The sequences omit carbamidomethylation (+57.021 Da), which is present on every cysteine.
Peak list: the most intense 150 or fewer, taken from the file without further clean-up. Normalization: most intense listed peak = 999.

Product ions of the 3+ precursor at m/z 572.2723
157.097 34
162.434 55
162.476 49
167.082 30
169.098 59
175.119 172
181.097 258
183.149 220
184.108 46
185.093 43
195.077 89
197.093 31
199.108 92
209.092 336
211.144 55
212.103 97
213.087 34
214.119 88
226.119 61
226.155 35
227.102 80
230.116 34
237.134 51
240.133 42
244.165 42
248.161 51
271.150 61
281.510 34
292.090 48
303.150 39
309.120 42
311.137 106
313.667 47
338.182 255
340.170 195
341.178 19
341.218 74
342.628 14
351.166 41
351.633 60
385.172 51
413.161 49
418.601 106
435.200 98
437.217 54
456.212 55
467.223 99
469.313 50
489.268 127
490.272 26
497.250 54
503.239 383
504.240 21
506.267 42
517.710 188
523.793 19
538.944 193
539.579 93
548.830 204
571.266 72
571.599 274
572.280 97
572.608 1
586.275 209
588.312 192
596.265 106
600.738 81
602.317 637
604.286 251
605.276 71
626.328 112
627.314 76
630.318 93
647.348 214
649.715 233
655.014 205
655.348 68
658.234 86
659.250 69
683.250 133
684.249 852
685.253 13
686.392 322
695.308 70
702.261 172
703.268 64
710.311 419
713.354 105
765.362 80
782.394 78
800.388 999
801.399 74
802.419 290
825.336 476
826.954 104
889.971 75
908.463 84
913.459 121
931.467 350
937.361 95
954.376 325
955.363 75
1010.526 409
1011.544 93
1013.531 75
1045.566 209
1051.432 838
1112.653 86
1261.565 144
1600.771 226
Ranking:
1) NPNKPLPEDNEEYR [secure]
Elemental formula: C73H111N21O27
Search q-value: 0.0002
Measured neutral mass: 1713.795 Da
Fragment annotation:
m/z 175.12: y1
m/z 338.18: y2
m/z 467.22: y3
m/z 596.27: y4
m/z 710.31: y5
m/z 825.34: y6
m/z 954.38: y7
m/z 1051.43: y8
m/z 1261.57: y10
m/z 1600.77: y13
m/z 212.10: b2
m/z 937.36: y7-NH3
m/z 517.71: y8-NH3++
m/z 195.08: b2-NH3
m/z 309.12: b3-NH3
m/z 437.22: b4-NH3
m/z 647.35: b6-NH3
m/z 184.11: a2

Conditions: The sample derives from Carassius carassius. Sample conditions: material: brain; extract: phosphopeptides (TiO2 enrichment). Digestion enzyme: trypsin. Data acquired on Q Exactive.